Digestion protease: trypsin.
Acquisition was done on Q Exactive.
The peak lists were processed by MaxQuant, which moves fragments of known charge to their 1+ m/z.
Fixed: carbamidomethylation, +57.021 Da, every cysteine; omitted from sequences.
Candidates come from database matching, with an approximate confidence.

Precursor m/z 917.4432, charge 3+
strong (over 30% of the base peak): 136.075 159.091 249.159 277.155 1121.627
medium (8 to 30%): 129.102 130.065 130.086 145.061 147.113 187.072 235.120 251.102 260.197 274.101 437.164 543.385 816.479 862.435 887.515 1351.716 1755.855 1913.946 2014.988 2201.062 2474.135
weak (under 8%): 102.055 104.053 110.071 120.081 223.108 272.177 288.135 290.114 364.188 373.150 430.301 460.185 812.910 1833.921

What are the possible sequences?
IYSGEWTGTMCLTEPHAGTDLGIIK (confident)

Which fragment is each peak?
136.075 -> immonium Y | 249.159 -> a2 | 1121.627 -> y11 | 159.091 -> immonium W | 277.155 -> b2 | 2014.988 -> y19 | 1913.946 -> y18 | 274.101 -> SGE internal | 543.385 -> y5 | 260.197 -> y2 | 129.102 -> y1-H2O | 887.515 -> y9 | 147.113 -> y1 | 2201.062 -> y20 | 816.479 -> y8 | 437.164 -> YSGE internal | 251.102 -> YS internal | 235.120 -> PH internal | 1755.855 -> y16 | 130.086 -> y1-NH3 | 145.061 -> SG internal | 2474.135 -> y23 | 1351.716 -> y13 | 187.072 -> GE internal | 373.150 -> GEW internal | 110.071 -> immonium H | 364.188 -> b3 | 460.185 -> SGEW internal | 288.135 -> WT internal | 102.055 -> immonium E | 223.108 -> YS-CO internal | 430.301 -> y4 | 104.053 -> immonium M | 290.114 -> GTM internal | 812.910 -> y15²⁺

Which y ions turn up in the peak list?
y1, y2, y4, y5, y8, y9, y11, y13, y15, y16, y18, y19, y20 and y23.

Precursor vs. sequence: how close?
Compared with the calculated m/z (917.4437), the error amounts to -0.5 ppm.

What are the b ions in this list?
b2 and b3.